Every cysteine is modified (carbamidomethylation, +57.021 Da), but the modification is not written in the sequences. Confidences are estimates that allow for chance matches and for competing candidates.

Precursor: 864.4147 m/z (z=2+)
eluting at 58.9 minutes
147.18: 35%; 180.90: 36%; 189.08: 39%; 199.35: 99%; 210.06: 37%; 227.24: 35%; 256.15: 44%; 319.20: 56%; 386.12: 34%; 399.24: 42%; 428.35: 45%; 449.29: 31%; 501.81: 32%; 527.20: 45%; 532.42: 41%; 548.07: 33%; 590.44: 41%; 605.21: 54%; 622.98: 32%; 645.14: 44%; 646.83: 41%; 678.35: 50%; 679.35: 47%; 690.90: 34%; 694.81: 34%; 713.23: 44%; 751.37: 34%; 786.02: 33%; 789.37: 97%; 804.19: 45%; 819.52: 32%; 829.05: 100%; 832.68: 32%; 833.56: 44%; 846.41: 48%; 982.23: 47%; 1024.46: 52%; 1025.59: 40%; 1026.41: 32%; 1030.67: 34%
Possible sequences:
- LIGTSEGEEVWAHN(deam)GK: 40%
- other: 60%
Observed mass: 1726.815 Da
Peak annotations: 319.20 y3+, 527.20 y5+, 256.15 a3+, 713.23 y6+, 227.24 b2+, 147.18 y1+, 751.37 y14++

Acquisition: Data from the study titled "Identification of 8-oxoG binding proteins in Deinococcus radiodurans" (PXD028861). The sample material stems from Deinococcus radiodurans R1 = ATCC 13939 = DSM 20539. Sample details: strain: R1 (ATCC 13939); material: whole-cell lysate; genotype: wild type; treatment: 8-oxoG-modified RNA bait; medium: TGY; time: harvested at OD600 0.8; extract: RNA affinity pull-down eluate. Peptides were produced with trypsin as the protease. Fragmented using HCD. The fragment scans are low resolution (about ±0.5 m/z).